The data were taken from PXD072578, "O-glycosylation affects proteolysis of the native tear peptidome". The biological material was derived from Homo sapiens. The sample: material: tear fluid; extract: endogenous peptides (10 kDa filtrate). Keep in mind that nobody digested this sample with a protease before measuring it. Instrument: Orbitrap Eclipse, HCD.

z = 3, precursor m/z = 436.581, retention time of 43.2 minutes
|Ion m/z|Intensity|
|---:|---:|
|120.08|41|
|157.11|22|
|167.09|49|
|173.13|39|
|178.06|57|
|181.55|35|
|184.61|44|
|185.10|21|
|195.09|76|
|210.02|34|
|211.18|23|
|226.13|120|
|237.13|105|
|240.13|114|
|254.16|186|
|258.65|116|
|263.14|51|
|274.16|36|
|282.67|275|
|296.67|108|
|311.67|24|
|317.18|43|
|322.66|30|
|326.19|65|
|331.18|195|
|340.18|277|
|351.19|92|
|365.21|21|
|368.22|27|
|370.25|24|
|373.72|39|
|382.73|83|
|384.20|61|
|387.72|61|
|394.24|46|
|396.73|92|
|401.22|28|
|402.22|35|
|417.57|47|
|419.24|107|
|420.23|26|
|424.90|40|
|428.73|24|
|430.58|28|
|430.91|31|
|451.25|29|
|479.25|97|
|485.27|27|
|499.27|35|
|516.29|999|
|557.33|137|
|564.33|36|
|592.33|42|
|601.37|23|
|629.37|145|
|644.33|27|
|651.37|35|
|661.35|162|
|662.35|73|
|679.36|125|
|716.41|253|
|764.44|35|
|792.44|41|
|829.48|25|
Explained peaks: {"imm F": 120.08, "a2": 167.09, "b2": 195.09, "b4^2": 240.13, "int(PR)": 254.16, "y4^2": 258.65, "y2": 263.14, "b5^2": 296.67, "b6-H2O^2": 331.18, "b6^2": 340.18, "b3": 351.19, "b7-H2O^2": 387.72, "b7^2": 396.73, "y3-NH3": 402.22, "y10^3": 417.57, "y3": 419.24, "precursor-H2O^3": 430.58, "precursor-H2O^3 isotope": 430.91, "a4": 451.25, "b4": 479.25, "y4-NH3": 499.27, "y4": 516.29, "y9^2": 557.33, "b5": 592.33, "y5": 629.37, "a6": 651.37, "b6-H2O": 661.35, "b6": 679.36, "y6": 716.41, "a7": 764.44, "b7": 792.44, "y7": 829.48}
Ranked matches:
1) GHRQLSLPRFP | high, 99%
Elemental formula: C59H94N20O14
Calculated mass: 1306.7258 Da
Explained intensity: 71%
Cleavages seen: 9 of 10
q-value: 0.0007
Source protein: Proline-rich protein 4 (PRR4, Q16378)
Position in protein: 98-108
Taxon: Homo sapiens
Precursor neutral mass: 1306.721 Da